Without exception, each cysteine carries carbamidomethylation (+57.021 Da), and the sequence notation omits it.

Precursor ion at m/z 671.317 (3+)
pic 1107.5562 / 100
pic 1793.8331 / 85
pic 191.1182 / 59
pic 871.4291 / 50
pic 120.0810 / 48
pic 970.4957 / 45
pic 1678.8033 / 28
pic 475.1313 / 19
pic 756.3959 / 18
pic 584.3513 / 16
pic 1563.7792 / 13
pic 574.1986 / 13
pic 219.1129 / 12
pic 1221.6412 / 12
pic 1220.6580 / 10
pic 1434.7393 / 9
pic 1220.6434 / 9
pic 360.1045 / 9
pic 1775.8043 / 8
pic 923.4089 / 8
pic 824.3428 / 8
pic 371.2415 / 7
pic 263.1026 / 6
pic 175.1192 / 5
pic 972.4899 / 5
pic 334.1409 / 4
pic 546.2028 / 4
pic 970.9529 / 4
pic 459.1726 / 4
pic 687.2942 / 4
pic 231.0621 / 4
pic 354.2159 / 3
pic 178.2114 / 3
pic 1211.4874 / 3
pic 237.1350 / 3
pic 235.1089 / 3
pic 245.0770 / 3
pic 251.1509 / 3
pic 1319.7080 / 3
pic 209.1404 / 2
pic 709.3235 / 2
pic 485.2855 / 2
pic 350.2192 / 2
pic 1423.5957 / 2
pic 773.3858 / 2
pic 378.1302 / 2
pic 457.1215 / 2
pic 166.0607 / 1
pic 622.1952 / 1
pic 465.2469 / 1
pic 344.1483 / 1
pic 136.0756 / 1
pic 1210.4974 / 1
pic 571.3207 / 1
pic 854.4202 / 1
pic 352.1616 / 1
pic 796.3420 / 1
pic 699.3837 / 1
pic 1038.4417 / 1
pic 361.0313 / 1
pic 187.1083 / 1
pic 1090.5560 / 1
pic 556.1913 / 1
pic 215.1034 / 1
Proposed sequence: AFDDEDVIHVDGDVNPVR
Chance of being right: 99%
Mods: none | Chemical formula: C86H130N24O32 | Matched intensity: 89% | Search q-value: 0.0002 | Precursor neutral mass: 2010.929 Da
Interpreted peaks:
120.0810,immonium F
175.1192,y1
187.1083,internal DV-CO
191.1182,a2
209.1404,internal HV-CO
215.1034,internal DV
219.1129,b2
231.0621,internal DD
235.1089,internal FD-CO
237.1350,internal HV
245.0770,internal DE
251.1509,internal IH
263.1026,internal FD
334.1409,b3
344.1483,internal EDV
350.2192,internal VIH
352.1616,internal HVD
354.2159,y3-NH3
360.1045,internal DDE
371.2415,y3
378.1302,internal FDD
459.1726,internal DEDV
465.2469,internal DVIH
475.1313,internal DDED
485.2855,y4
584.3513,y5
699.3837,y6
756.3959,y7
773.3858,y14-H2O++
871.4291,y8
970.4957,y9
970.9529,y17++
1107.5562,y10
1220.6434,y11
1221.6412,y11 iso1
1319.7080,y12
1434.7393,y13
1563.7792,y14
1678.8033,y15
1775.8043,y16-H2O
1793.8331,y16

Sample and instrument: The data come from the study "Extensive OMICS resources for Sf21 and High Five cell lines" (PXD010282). Species listed for the study: Spodoptera frugiperda and Trichoplusia ni. Conditions of this sample: strain: High Five; material: cells; extract: tryptic peptides, high pH reversed-phase prefractionated; method: MaxQuant Andromeda peak list, HCD FTMS. Peptides were produced with trypsin as the protease. Multiply charged fragments may be listed at their singly charged m/z, since the data were charge-deconvoluted.